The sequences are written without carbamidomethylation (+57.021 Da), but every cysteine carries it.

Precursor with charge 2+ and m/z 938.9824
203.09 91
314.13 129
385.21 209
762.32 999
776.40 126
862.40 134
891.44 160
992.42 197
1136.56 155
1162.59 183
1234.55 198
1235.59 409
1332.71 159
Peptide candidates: {"AMIQTGISAIDVMNSVAR": "fairly high"}
Modified residues: none; Chemical formula: C78H137N23O26S2; Explained intensity: 23%; Bond coverage: 5 of 17; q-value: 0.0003; Neutral mass: 1875.950 Da; Stretches of unproven order: A1-M2, I3-T5, G6-I7, S8-I10, V12-R18
Marked peaks: 776.40 -> y7, 891.44 -> y8 +D, 1162.59 -> y11 +SAI, 1332.71 -> y13 +GI, 203.09 -> b2 +AM

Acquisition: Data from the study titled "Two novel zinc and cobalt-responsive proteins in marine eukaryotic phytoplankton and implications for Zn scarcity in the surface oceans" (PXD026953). Digested with trypsin. The mass spectrometer used for acquisition was Q Exactive.